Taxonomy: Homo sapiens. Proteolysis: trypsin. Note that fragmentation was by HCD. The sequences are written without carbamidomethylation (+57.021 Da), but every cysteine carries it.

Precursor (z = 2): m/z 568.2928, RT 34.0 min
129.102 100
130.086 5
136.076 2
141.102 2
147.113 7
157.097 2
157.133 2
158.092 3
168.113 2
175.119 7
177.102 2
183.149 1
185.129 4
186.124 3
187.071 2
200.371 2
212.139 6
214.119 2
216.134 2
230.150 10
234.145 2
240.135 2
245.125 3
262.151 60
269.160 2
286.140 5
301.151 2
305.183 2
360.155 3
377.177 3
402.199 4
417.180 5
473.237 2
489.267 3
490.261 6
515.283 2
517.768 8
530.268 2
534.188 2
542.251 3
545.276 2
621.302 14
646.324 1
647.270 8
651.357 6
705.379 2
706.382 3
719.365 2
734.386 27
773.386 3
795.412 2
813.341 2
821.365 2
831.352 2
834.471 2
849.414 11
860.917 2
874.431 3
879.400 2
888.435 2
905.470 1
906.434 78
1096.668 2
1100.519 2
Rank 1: TKGDLMIDSR (99%)
Molecular formula: C46H82N14O17S
Calculated monoisotopic mass: 1134.5703 Da
Matched intensity: 58%
Bonds covered: 9 of 9
Taxon: Homo sapiens
Precursor neutral mass: 1134.571 Da
Order not fixed by the main ion series: none
Explained peaks: 175.119: y1 | 262.151: y2 | 377.177: y3 | 490.261: y4 | 621.302: y5 | 734.386: y6 | 849.414: y7 | 906.434: y8 | 517.768: y9^2+ | 230.150: b2 | 402.199: b4 | 515.283: b5 | 646.324: b6 | 874.431: b8 | 158.092: y1-NH3 | 245.125: y2-NH3 | 360.155: y3-NH3 | 473.237: y4-NH3 | 212.139: b2-H2O | 269.160: b3-H2O | 186.124: int. KG | 286.140: int. GDL | 301.151: int. KGD | 417.180: int. GDLM